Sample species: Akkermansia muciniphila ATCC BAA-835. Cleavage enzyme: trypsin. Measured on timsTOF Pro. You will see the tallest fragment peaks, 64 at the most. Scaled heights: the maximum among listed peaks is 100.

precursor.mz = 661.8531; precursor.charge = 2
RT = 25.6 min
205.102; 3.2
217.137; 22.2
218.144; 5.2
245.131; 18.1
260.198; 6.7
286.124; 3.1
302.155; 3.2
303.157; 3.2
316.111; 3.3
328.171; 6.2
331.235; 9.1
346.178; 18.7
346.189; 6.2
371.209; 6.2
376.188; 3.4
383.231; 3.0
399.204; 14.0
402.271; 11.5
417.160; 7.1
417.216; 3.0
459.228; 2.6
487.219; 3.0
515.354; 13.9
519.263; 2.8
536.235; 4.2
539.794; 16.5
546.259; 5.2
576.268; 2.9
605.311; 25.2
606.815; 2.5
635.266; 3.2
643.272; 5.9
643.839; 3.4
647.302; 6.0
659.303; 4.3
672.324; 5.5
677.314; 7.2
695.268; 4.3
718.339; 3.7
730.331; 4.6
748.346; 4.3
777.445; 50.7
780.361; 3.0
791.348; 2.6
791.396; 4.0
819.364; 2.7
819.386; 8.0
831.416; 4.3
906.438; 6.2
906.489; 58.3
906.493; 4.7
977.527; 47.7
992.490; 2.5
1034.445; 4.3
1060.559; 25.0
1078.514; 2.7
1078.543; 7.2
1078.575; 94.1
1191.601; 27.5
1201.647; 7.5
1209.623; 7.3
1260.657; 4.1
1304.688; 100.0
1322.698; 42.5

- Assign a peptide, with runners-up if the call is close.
  LMTAEDFLAALK
ID confidence: very high

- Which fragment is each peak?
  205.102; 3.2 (unassigned)
217.137; 22.2 (a2)
218.144; 5.2 (unassigned)
245.131; 18.1 (b2)
260.198; 6.7 (y2)
286.124; 3.1 (unassigned)
302.155; 3.2 (unassigned)
303.157; 3.2 (unassigned)
316.111; 3.3 (int AED)
328.171; 6.2 (b3-H2O)
331.235; 9.1 (y3)
346.178; 18.7 (b3)
346.189; 6.2 (unassigned)
371.209; 6.2 (unassigned)
376.188; 3.4 (int DFL)
383.231; 3.0 (unassigned)
399.204; 14.0 (b4-H2O)
402.271; 11.5 (y4)
417.160; 7.1 (int TAED)
417.216; 3.0 (b4)
459.228; 2.6 (unassigned)
487.219; 3.0 (unassigned)
515.354; 13.9 (y5)
519.263; 2.8 (unassigned)
536.235; 4.2 (unassigned)
539.794; 16.5 (y10(2+))
546.259; 5.2 (b5)
576.268; 2.9 (unassigned)
605.311; 25.2 (y11(2+))
606.815; 2.5 (unassigned)
635.266; 3.2 (unassigned)
643.272; 5.9 (b6-H2O)
643.839; 3.4 (unassigned)
647.302; 6.0 (unassigned)
659.303; 4.3 (unassigned)
672.324; 5.5 (unassigned)
677.314; 7.2 (unassigned)
695.268; 4.3 (unassigned)
718.339; 3.7 (unassigned)
730.331; 4.6 (unassigned)
748.346; 4.3 (unassigned)
777.445; 50.7 (y7)
780.361; 3.0 (unassigned)
791.348; 2.6 (unassigned)
791.396; 4.0 (unassigned)
819.364; 2.7 (unassigned)
819.386; 8.0 (unassigned)
831.416; 4.3 (unassigned)
906.438; 6.2 (unassigned)
906.489; 58.3 (unassigned)
906.493; 4.7 (y8)
977.527; 47.7 (y9)
992.490; 2.5 (b9)
1034.445; 4.3 (unassigned)
1060.559; 25.0 (y10-H2O)
1078.514; 2.7 (unassigned)
1078.543; 7.2 (unassigned)
1078.575; 94.1 (y10)
1191.601; 27.5 (y11-H2O)
1201.647; 7.5 (unassigned)
1209.623; 7.3 (y11)
1260.657; 4.1 (unassigned)
1304.688; 100.0 (unassigned)
1322.698; 42.5 (precursor)

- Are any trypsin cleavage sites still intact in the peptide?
  It has none.